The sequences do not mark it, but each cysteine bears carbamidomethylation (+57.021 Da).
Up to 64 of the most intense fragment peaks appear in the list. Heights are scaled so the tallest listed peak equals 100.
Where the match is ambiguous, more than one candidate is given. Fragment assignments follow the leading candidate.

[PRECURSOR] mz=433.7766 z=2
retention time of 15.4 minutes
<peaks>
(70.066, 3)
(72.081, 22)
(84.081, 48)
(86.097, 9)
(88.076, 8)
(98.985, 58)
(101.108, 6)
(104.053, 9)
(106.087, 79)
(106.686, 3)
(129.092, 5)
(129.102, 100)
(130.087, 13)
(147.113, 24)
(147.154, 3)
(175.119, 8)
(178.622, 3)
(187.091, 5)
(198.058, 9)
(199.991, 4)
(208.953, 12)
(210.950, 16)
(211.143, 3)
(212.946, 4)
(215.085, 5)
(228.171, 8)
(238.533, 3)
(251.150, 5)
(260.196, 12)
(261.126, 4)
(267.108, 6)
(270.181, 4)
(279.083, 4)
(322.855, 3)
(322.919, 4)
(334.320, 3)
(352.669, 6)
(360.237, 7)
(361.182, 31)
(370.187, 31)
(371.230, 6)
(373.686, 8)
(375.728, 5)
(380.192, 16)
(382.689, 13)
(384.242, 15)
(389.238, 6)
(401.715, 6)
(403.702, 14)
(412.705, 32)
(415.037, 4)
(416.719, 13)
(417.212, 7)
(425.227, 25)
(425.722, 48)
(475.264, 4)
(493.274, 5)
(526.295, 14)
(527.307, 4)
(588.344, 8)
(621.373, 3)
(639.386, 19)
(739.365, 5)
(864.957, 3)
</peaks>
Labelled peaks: y1-H2O+ at 129.102; K-NH3 immonium at 84.081; y1+ at 147.113; V immonium at 72.081; y5+ at 639.386; y6++ at 384.242; y4+ at 526.295; y1-NH3+ at 130.087; y2+ at 260.196; L/I immonium at 86.097; b2+ at 228.171; y3+ at 389.238; y3-H2O+ at 371.230; K immonium at 101.108; y6-NH3++ at 375.728; y5-H2O+ at 621.373; b2-NH3+ at 211.143
Suggested sequence: VKIHEIK (confidence 99%)
Modifications: none | Precursor mass error: +0.1 ppm | Matched intensity: 36% | Protein: Trigger factor (tig, A0ABM5LZT8) | Observed mass: 865.539 Da | Residues whose order the peaks leave open: none

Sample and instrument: The sample was sourced from Bacillus atrophaeus ATCC 9372. Sample conditions: strain: ATCC 9372; material: spores; extract: SDS-PAGE single band, trypsin digest. Protein digestion was performed with trypsin. Spectra were acquired on Q Exactive HF.